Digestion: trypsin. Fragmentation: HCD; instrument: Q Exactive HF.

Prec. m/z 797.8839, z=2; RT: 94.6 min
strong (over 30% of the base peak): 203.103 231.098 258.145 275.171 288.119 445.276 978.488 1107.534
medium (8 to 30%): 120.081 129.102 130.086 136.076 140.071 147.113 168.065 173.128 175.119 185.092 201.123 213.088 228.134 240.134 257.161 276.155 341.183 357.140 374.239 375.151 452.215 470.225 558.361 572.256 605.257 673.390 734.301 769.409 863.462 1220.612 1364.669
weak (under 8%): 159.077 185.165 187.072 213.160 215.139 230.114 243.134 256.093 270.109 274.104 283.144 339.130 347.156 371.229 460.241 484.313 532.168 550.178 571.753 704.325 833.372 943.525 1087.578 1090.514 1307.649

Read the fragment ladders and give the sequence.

Precursor record: m/z 797.8839 | charge 2+ | neutral mass 1593.753 Da.

Reading from the C-terminal end, the y series starts at water plus a proton (19.018):
y1 147.113: +128.095 = K
y2 275.171: +128.058 = Q
y3 374.239: +99.068 = V
y4 445.276: +71.037 = A
y5 558.361: +113.085 = L/I
y6 673.390: +115.029 = D
y7 863.462: +190.072 = W(+3.99)
y8 978.488: +115.026 = D
y9 1107.534: +129.046 = E
y10 1220.612: +113.078 = L/I
y11 1307.649: +87.037 = S
y12 1364.669: +57.020 = G
Going from the last y ion to the whole peptide (MH+): 230.09 = a gap, perhaps E + T, or M + V

The b series goes from the N-terminus, and its starting value is a proton (1.007):
b2 231.098: +230.091 = a gap, perhaps E + T, or M + V
b3 288.119: +57.021 = G
b4 375.151: +87.032 = S

These steps get as far as <230.091>GSLEDW(kyn)DLAVQK, leaving the gaps open. Leu and Ile weigh the same, so both are written L.

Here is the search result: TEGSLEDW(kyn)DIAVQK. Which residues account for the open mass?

230.091 = TE (calculated 230.090)
The peptide's calculated mass is 1593.752 Da.

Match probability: 0.90
Fragment annotation:
| m/z | ion |
|---|---|
| 129.102 | y_1-H2O |
| 130.086 | y_1-NH3 |
| 147.113 | y_1 |
| 159.077 | internal EG-CO |
| 173.128 | internal SL-CO |
| 187.072 | internal EG |
| 201.123 | internal SL |
| 203.103 | a_2 |
| 213.088 | b_2-H2O |
| 215.139 | internal LE-CO |
| 228.134 | internal VQ |
| 231.098 | b_2 |
| 243.134 | internal LE |
| 256.093 | internal EGS-H2O |
| 257.161 | y_2-H2O |
| 258.145 | y_2-NH3 |
| 270.109 | b_3-H2O |
| 274.104 | internal EGS |
| 275.171 | y_2 |
| 288.119 | b_3 |
| 347.156 | a_4 |
| 357.140 | b_4-H2O |
| 374.239 | y_3 |
| 375.151 | b_4 |
| 445.276 | y_4 |
| 470.225 | b_5-H2O |
| 550.178 | internal EDW(kyn)D |
| 558.361 | y_5 |
| 673.390 | y_6 |
| 863.462 | y_7 |
| 978.488 | y_8 |
| 1090.514 | y_9-NH3 |
| 1107.534 | y_9 |
| 1220.612 | y_10 |
| 1307.649 | y_11 |
| 1364.669 | y_12 |